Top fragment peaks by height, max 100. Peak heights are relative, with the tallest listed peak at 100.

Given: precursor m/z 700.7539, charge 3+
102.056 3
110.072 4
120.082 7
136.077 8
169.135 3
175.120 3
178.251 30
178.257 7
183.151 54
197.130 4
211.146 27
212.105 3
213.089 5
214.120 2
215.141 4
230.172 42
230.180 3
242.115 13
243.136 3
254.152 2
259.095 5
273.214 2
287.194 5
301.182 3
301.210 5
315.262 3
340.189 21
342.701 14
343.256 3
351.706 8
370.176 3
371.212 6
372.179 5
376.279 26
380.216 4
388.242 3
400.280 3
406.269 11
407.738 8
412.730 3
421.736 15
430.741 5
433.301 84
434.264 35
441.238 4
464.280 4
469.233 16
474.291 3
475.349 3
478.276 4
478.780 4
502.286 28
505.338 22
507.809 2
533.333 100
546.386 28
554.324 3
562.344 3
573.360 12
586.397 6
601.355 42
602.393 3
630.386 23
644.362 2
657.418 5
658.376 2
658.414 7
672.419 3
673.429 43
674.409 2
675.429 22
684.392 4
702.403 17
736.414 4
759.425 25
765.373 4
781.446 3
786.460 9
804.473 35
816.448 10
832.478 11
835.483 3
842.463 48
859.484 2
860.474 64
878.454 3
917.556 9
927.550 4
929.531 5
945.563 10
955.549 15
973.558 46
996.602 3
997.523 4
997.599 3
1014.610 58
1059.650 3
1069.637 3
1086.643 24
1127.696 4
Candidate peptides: {"[+229.1629]-ASNVTGTLLPIEEIGK[+229.1629]": "99%"}
Calculated mass: 2099.2244 Da
Bonds covered: 15 of 15
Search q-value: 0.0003
From protein: cysteine desulfurase (Dhaf_1219, B8G161)
Location: 146-161
Species: Desulfitobacterium hafniense
Precursor neutral mass: 2099.240 Da
Peptide ends: one end was not made by the enzyme
Order taken from the database: none
Interpreted peaks: {"y2+": 433.301, "b7+": 860.474, "y7+": 1014.610, "internal-LP-CO": 183.151, "b7-H2O+": 842.463, "b8+": 973.558, "intact tag": 230.172, "b4+": 601.355, "y5+": 804.473, "y3+": 546.386, "b3+": 502.286, "internal-LP": 211.146, "y1+": 376.279, "b6+": 759.425, "b9+": 1086.643, "y4+": 675.429, "internal-PIE": 340.189, "b5+": 702.403, "internal-PIEE": 469.233, "b8-H2O+": 955.549, "a4+": 573.360, "a7+": 832.478, "a8+": 945.563, "y6+": 917.556, "y5-H2O+": 786.460, "b1+": 301.210, "internal-EE": 259.095, "internal-IEE": 372.179, "y4-H2O+": 657.418, "internal-TL-H2O": 197.130, "internal-TL": 215.141, "y8+": 1127.696, "b5-H2O+": 684.392, "y7-H2O+ 13C": 997.599, "internal-IE": 243.136, "a3+": 474.291, "b2+": 388.242, "y7-H2O+": 996.602, "immonium E": 102.056, "a1+": 273.214, "y7++": 507.809, "internal-NV": 214.120, "a5+": 674.409}

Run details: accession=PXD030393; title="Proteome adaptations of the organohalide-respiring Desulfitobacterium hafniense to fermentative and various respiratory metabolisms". Source organism: Desulfitobacterium hafniense DCB-2. Sample details: strain: DCB-2; material: cells; extract: OFF-Gel peptide fraction; fraction: 02. Protease: trypsin. MS/MS on Orbitrap Fusion Lumos, fragmentation by HCD.